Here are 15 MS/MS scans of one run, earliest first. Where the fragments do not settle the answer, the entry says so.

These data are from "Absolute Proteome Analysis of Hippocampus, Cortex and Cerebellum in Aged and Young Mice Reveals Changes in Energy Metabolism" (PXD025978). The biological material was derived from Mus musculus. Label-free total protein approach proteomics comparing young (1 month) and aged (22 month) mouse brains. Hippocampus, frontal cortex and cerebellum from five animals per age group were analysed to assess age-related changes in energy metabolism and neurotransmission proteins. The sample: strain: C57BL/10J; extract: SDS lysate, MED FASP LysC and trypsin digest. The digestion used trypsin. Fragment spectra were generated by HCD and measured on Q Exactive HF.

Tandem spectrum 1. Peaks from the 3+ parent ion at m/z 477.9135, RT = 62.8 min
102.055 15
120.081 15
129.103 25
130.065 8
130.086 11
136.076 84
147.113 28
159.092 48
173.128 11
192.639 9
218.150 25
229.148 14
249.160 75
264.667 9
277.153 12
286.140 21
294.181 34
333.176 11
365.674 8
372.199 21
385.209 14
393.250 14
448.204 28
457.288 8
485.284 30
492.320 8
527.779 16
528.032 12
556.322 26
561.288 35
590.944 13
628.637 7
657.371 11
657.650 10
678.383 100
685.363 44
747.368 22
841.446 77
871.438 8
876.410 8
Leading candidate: SRQLAEWLDDAK
Chance of being right: 0.99
Fragment annotation:
- 147.113: y1 +K
- 218.150: y2 +A
- 333.176: y3 +D
- 448.204: y4 +D
- 561.288: y5 +L
- 747.368: y6 +W
- 876.410: y7 +E
- 372.199: b3 +SRQ
- 485.284: b4 +L
- 556.322: b5 +A
- 685.363: b6 +E
- 871.438: b7 +W
- 129.103: y1-H2O
- 130.086: y1-NH3
- 365.674: y6-NH3 2+
- 457.288: a4
- 657.371: a6
- 102.055: immonium E
- 159.092: immonium W

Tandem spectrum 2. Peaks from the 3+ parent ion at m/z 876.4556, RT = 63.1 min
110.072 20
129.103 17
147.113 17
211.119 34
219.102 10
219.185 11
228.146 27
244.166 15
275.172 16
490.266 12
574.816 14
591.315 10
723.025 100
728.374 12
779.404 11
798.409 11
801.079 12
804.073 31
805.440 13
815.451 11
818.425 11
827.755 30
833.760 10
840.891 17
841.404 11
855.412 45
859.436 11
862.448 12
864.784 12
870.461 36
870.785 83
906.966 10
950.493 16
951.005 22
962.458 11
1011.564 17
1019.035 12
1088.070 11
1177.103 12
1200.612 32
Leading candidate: ARPEFTLPVHFYGRVEHTSQGAK
Chance of being right: 0.90
Fragment annotation:
- 147.113: y1 +K
- 275.172: y3 +GA
- 490.266: y5 +SQ
- 591.315: y6 +T
- 728.374: y7 +H
- 906.966: y16 2+
- 1200.612: y21 2+
- 228.146: b2 +AR
- 815.451: b7
- 1011.564: b9 +PV
- 574.816: b10 2+ +H
- 950.493: b16 2+
- 1019.035: b17 2+ +H
- 1177.103: b20 2+ +TSQ
- 129.103: y1-H2O
- 211.119: b2-NH3
- 798.409: b7-NH3
- 870.461: precursor-H2O 3+
- 870.785: precursor-NH3 3+
- 110.072: immonium H

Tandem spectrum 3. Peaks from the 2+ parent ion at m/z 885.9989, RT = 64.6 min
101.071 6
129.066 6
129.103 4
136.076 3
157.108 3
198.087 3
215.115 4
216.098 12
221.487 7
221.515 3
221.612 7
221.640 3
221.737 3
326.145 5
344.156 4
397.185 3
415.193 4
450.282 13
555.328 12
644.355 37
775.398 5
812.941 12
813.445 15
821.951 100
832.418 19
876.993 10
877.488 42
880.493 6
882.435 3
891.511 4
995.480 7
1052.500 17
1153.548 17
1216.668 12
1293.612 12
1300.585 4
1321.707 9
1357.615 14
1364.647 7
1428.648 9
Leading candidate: RVVAEPVELAQEFRK
Chance of being right: 0.90
Fragment annotation:
- 450.282: y3 +FRK
- 891.511: y7
- 1216.668: y10 +PVE
- 555.328: b5
- 880.493: b8 +PVE
- 1321.707: b12
- 812.941: b14 2+ +FR
- 129.103: y1-H2O
- 876.993: precursor-H2O 2+
- 877.488: precursor-NH3 2+
- 101.071: immonium Q
- 813.445: b14 2+ 13C
Apparently also in the isolation window: GASQAGM[+15.9949]TGYGMPRQIM, charge 2, m/z 886.40; its peaks: b2 129.066, b3 216.098, b4 344.156, b5 415.193, y5 644.355, y6 775.398, y7 832.418, y8 995.480, y9 1052.500, y10 1153.548, y11 1300.585, y12 1357.615, y13 1428.648

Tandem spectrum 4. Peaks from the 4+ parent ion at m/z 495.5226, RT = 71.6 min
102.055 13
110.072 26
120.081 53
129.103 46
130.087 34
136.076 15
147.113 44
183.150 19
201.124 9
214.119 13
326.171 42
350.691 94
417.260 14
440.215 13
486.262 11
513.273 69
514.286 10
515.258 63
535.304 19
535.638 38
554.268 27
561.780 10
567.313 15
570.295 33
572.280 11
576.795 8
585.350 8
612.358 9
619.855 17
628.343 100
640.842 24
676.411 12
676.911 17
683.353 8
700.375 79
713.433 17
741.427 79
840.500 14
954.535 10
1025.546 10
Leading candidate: TRAADLLVNPLDPRNADK
Chance of being right: 0.90
Fragment annotation:
- 147.113: y1 +K
- 700.375: y6
- 350.691: y6 2+
- 1025.546: y9 +PLD
- 513.273: y9 2+
- 570.295: y10 2+ +N
- 515.258: b5
- 628.343: b6 +L
- 741.427: b7 +L
- 840.500: b8 +V
- 954.535: b9 +N
- 129.103: y1-H2O
- 130.087: y1-NH3
- 683.353: y6-NH3
- 561.780: y10-NH3 2+
- 713.433: a7
- 214.119: internal-VN
- 326.171: internal-PLD
- 440.215: internal-NPLD
- 554.268: internal-PRNAD

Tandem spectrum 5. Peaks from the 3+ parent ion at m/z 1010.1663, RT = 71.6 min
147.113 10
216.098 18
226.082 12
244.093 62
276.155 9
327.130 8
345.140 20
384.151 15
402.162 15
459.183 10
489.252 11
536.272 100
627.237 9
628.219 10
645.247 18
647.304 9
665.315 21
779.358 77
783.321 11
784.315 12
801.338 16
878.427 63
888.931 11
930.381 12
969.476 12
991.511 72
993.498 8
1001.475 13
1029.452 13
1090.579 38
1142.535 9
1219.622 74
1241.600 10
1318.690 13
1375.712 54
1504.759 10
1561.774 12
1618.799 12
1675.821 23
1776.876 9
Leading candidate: IWRRSYDVPPPPMEPDHPFYSNISK
Chance of being right: 0.60
Runners-up: none of these 0.40
Fragment annotation:
- 147.113: y1 +K
- 489.252: b7 2+
Apparently also in the isolation window: NETGGGEGVEVLVNEPYEK, charge 2, m/z 1010.48; its peaks: b2 244.093, y2 276.155, b3 345.140, b4 402.162, b5 459.183, y4 536.272, b7 645.247, y5 665.315, y6 779.358, b9 801.338, y7 878.427, b10 930.381, y8 991.511, b11 1029.452, y9 1090.579, b12 1142.535, y10 1219.622, b13 1241.600, y11 1318.690, y12 1375.712, y13 1504.759, y14 1561.774, y15 1618.799, y16 1675.821, y17 1776.876

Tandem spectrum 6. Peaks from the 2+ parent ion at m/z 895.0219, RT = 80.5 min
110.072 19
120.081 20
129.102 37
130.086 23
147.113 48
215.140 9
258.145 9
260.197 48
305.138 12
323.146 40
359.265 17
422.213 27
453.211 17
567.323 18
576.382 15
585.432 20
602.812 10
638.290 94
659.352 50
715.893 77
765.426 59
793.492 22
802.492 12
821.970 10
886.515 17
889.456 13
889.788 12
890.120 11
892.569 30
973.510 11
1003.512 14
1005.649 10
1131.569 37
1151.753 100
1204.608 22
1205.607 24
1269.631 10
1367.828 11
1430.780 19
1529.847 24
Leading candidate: NAHVTDPRVVDLLVIK
Chance of being right: 0.99
Fragment annotation:
- 147.113: y1 +K
- 260.197: y2 +I
- 359.265: y3 +V
- 585.432: y5 +LL
- 1151.753: y10
- 576.382: y10 2+
- 1367.828: y12 +TD
- 323.146: b3 +NAH
- 422.213: b4 +V
- 638.290: b6 +TD
- 1204.608: b11
- 602.812: b11 2+
- 659.352: b12 2+ +L
- 1430.780: b13 +L
- 715.893: b13 2+
- 1529.847: b14 +V
- 765.426: b14 2+
- 821.970: b15 2+ +I
- 129.102: y1-H2O
- 130.086: y1-NH3
- 305.138: b3-H2O
- 886.515: precursor-NH3 2+
- 453.211: internal-HVTD
- 567.323: internal-PRVVD
- 110.072: immonium H
- 1205.607: b11 13C

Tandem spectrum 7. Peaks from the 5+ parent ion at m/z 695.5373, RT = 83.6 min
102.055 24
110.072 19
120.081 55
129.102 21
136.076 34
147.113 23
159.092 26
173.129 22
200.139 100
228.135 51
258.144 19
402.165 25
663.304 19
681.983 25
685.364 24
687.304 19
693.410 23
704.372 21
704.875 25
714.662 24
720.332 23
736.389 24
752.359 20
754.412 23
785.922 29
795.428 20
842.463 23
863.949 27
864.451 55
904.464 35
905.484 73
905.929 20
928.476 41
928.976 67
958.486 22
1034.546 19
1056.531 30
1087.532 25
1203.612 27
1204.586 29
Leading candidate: TNRLAELEEFINGPNNAHIQQVGDRCYDEK
Chance of being right: 0.60
Runners-up: none of these 0.40
Fragment annotation:
- 147.113: y1 +K
- 681.983: y18 3+
- 685.364: b6
- 1056.531: b9 +LEE
- 1203.612: b10 +F
- 129.102: y1-H2O
- 258.144: y2-H2O
- 102.055: immonium E
- 110.072: immonium H
- 120.081: immonium F
- 136.076: immonium Y

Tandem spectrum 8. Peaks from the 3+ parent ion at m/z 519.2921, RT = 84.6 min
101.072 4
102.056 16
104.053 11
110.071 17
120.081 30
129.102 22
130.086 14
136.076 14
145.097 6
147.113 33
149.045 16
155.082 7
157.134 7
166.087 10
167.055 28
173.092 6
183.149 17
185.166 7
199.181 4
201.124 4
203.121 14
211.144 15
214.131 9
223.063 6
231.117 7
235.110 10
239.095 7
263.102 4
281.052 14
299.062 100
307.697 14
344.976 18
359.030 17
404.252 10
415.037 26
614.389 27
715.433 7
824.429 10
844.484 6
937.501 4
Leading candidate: ATSPLIEETPIGSIK
Chance of being right: 0.90
Fragment annotation:
- 147.113: y1 +K
- 404.252: y4 +GSI
- 614.389: y6 +PI
- 307.697: y6 2+
- 715.433: y7 +T
- 844.484: y8 +E
- 173.092: b2 +AT
- 129.102: y1-H2O
- 130.086: y1-NH3
- 155.082: b2-H2O
- 145.097: a2
- 102.056: immonium E

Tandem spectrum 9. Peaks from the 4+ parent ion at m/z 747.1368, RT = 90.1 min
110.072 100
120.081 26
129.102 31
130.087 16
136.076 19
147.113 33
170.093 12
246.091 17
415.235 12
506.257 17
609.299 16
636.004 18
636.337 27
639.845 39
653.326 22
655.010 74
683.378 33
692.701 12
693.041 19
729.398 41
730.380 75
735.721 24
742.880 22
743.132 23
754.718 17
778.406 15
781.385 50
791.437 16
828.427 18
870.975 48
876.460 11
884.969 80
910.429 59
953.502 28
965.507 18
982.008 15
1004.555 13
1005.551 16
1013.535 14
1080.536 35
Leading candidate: DILMHRWRYPSLSLHGIEGAFSGSGAK
Chance of being right: 0.90
Fragment annotation:
- 147.113: y1 +K
- 506.257: y6
- 653.326: y7 +F
- 781.385: y9 +GA
- 910.429: y10 +E
- 1080.536: y12 +GI
- 609.299: y13 2+ +H
- 828.427: b13 2+
- 884.969: b14 2+ +L
- 953.502: b15 2+ +H
- 636.004: b15 3+
- 982.008: b16 2+ +G
- 655.010: b16 3+
- 692.701: b17 3+ +I
- 735.721: b18 3+ +E
- 754.718: b19 3+ +G
- 778.406: b20 3+ +A
- 129.102: y1-H2O
- 130.087: y1-NH3
- 876.460: b14-NH3 2+
- 742.880: precursor-NH3 4+
- 110.072: immonium H
- 120.081: immonium F
- 136.076: immonium Y
- 636.337: b15 3+ 13C
- 693.041: b17 3+ 13C
- 743.132: precursor-NH3 4+ 13C

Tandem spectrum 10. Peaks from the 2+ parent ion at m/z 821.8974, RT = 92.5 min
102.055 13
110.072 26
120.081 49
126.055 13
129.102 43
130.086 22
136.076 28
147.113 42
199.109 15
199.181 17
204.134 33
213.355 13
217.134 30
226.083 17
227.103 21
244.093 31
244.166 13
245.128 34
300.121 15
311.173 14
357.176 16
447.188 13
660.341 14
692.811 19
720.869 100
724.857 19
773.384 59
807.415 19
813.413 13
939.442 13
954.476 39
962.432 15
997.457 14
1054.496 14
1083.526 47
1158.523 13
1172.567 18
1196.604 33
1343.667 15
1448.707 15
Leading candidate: SDPFLEFFRQGDGK
Chance of being right: 0.99
Fragment annotation:
- 147.113: y1 +K
- 204.134: y2 +G
- 660.341: y6
- 807.415: y7 +F
- 954.476: y8 +F
- 1083.526: y9 +E
- 1196.604: y10 +L
- 1343.667: y11 +F
- 720.869: y12 2+ +P
- 300.121: b3 +SDP
- 447.188: b4 +F
- 129.102: y1-H2O
- 130.086: y1-NH3
- 217.134: internal-PF-CO
- 245.128: internal-PF
- 102.055: immonium E
- 120.081: immonium F

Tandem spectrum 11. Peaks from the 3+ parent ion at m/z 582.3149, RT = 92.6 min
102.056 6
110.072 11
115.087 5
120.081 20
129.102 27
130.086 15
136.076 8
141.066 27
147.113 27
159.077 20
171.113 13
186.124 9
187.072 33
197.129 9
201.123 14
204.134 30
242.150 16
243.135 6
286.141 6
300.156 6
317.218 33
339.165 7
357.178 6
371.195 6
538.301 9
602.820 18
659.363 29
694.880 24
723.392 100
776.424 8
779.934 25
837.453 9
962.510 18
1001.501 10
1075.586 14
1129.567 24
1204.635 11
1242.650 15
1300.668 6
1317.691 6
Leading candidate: ADLGALELWRTSDLGK
Chance of being right: 0.99
Fragment annotation:
- 147.113: y1 +K
- 204.134: y2 +G
- 317.218: y3 +L
- 776.424: y7
- 962.510: y8 +W
- 1075.586: y9 +L
- 538.301: y9 2+
- 1204.635: y10 +E
- 602.820: y10 2+
- 659.363: y11 2+ +L
- 694.880: y12 2+ +A
- 723.392: y13 2+ +G
- 779.934: y14 2+ +L
- 837.453: y15 2+ +D
- 187.072: b2 +AD
- 300.156: b3 +L
- 357.178: b4 +G
- 129.102: y1-H2O
- 130.086: y1-NH3
- 186.124: y2-H2O
- 339.165: b4-H2O
- 159.077: a2
- 171.113: internal-LG
- 242.150: internal-LGA
- 243.135: internal-LE
- 286.141: internal-DLG
- 371.195: internal-GALE
- 102.056: immonium E

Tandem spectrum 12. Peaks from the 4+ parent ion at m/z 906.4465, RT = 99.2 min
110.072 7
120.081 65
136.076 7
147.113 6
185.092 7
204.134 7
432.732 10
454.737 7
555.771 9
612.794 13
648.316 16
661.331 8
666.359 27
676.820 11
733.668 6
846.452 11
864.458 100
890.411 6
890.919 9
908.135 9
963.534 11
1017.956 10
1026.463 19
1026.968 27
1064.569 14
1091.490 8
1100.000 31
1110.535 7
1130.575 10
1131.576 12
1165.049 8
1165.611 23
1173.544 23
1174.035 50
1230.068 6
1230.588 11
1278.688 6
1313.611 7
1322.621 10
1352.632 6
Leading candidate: HDREGLLSMANAGPNTNGSQFFITTVPTPHLDGK
Chance of being right: 0.90
Fragment annotation:
- 147.113: y1 +K
- 204.134: y2 +G
- 666.359: y6
- 864.458: y8 +PT
- 432.732: y8 2+
- 963.534: y9 +V
- 1064.569: y10 +T
- 1165.611: y11 +T
- 1278.688: y12 +I
- 454.737: b8 2+
- 1110.535: b10 +MA
- 555.771: b10 2+
- 612.794: b11 2+ +N
- 648.316: b12 2+ +A
- 1352.632: b13 +G
- 676.820: b13 2+
- 846.452: y8-H2O
- 661.331: internal-PTPHLD
- 110.072: immonium H
- 120.081: immonium F

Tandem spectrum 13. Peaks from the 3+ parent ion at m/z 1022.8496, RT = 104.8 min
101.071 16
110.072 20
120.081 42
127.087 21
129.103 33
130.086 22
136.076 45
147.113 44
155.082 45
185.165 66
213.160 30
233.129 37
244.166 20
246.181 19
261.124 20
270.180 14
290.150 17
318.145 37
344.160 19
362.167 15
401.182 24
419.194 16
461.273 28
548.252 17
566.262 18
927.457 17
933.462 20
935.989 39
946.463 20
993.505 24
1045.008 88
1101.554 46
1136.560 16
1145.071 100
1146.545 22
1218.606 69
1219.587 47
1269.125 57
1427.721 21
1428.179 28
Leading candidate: VLGPYTFSICDTSNFSDYIRGGIVSQVK
Chance of being right: 0.90
Fragment annotation:
- 147.113: y1 +K
- 246.181: y2 +V
- 461.273: y4 +SQ
- 935.989: y17 2+
- 993.505: y18 2+ +D
- 1045.008: y19 2+ +C
- 1101.554: y20 2+ +I
- 1145.071: y21 2+ +S
- 1218.606: y22 2+ +F
- 1269.125: y23 2+ +T
- 213.160: b2 +VL
- 270.180: b3 +G
- 129.103: y1-H2O
- 130.086: y1-NH3
- 1136.560: y21-NH3 2+
- 185.165: a2
- 127.087: internal-GP-CO
- 155.082: internal-GP
- 233.129: internal-PY-CO
- 261.124: internal-PY
- 318.145: internal-GPY
- 419.194: internal-GPYT
- 101.071: immonium Q
- 120.081: immonium F
- 136.076: immonium Y

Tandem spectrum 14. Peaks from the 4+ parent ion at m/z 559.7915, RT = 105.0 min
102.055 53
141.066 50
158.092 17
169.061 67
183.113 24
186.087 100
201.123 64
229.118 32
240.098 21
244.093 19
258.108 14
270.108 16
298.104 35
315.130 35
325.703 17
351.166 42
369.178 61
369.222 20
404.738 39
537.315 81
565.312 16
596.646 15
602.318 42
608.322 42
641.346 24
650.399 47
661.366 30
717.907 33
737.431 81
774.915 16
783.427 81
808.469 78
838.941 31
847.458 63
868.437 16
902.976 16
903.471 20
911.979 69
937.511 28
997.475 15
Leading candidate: ANEVEQMIRDLEASIARYK
Chance of being right: 0.99
Fragment annotation:
- 537.315: y4
- 650.399: y5 +I
- 325.703: y5 2+
- 737.431: y6 +S
- 369.222: y6 2+
- 808.469: y7 +A
- 404.738: y7 2+
- 937.511: y8 +E
- 661.366: y11 2+ +RDL
- 717.907: y12 2+ +I
- 783.427: y13 2+ +M
- 847.458: y14 2+ +Q
- 565.312: y14 3+
- 911.979: y15 2+ +E
- 608.322: y15 3+
- 641.346: y16 3+ +V
- 186.087: b2 +AN
- 315.130: b3 +E
- 774.915: y13-NH3 2+
- 838.941: y14-NH3 2+
- 902.976: y15-H2O 2+
- 903.471: y15-NH3 2+
- 169.061: b2-NH3
- 298.104: b3-NH3
- 158.092: a2
- 183.113: internal-SI-H2O
- 201.123: internal-SI
- 229.118: internal-EV
- 240.098: internal-EQ-H2O
- 244.093: internal-NE
- 258.108: internal-EQ
- 102.055: immonium E

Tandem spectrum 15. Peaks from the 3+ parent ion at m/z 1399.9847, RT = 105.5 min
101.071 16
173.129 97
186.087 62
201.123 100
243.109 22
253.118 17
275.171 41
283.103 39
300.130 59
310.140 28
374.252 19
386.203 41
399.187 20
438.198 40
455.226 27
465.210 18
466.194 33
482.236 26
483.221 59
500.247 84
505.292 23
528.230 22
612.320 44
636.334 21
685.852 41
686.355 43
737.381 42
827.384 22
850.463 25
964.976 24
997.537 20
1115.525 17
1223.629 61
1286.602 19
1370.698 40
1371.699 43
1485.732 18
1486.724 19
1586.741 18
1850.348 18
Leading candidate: SLGQNPTEAELQDMINEVDADGNGTIDFPEFLTMMARK
Chance of being right: 0.90
Fragment annotation:
- 374.252: y3 +ARK
- 505.292: y4 +M
- 636.334: y5 +M
- 737.381: y6 +T
- 850.463: y7 +L
- 997.537: y8 +F
- 1223.629: y10 +PE
- 612.320: y10 2+
- 1370.698: y11 +F
- 685.852: y11 2+
- 1485.732: y12 +D
- 201.123: b2 +SL
- 386.203: b4 +GQ
- 500.247: b5 +N
- 827.384: b8 +PTE
- 482.236: b5-H2O
- 483.221: b5-NH3
- 173.129: a2
- 186.087: internal-GQ
- 243.109: internal-QN
- 300.130: internal-GQN
- 399.187: internal-PTEA
- 528.230: internal-PTEAE
- 101.071: immonium Q
- 686.355: y11 2+ 13C
- 1371.699: y11 13C
- 1486.724: y12 13C